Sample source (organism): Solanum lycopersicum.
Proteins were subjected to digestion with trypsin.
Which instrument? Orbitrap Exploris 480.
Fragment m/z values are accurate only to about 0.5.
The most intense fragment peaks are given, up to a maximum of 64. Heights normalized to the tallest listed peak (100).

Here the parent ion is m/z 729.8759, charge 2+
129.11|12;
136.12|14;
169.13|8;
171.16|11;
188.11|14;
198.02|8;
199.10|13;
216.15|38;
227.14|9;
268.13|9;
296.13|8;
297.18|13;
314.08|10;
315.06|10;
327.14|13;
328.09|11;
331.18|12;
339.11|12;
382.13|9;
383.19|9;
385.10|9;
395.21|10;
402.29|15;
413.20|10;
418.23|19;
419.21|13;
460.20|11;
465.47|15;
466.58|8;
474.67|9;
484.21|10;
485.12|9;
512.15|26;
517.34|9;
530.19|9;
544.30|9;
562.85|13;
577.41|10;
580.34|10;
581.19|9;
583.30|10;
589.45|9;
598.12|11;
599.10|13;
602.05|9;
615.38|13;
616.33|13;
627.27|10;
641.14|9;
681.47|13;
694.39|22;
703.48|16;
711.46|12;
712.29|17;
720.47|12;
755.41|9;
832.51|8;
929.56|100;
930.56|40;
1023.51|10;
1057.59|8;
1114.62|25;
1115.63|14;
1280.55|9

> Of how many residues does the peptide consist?
14 residues.

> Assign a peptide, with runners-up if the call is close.
NTEGQPESVVSLAK
Certainty: firm, 99%

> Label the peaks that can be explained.
y1-H2O+: 129.11
a2+: 188.11
b2-H2O+: 198.02
b2-NH3+: 199.10
b2+: 216.15
b3-H2O+: 327.14
y3+: 331.18
b4-NH3+: 385.10
b4+: 402.29
y4+: 418.23
y9++: 465.47
b5-H2O+: 512.15
y5+: 517.34
b5+: 530.19
b6+: 627.27
y7+: 703.48
y8+: 832.51
y9+: 929.56
y9+ iso1: 930.56
b10-H2O+: 1023.51
y10+: 1057.59
y11+: 1114.62
y11+ iso1: 1115.63

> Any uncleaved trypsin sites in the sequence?
Missed sites: 0.

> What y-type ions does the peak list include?
y3, y4, y5, y7, y8, y9, y10 and y11.

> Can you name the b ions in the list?
b2, b4, b5 and b6.

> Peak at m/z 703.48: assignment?
That's y7+ at m/z 703.48, in other words the last 7 residues (SVVSLAK), charge 1+.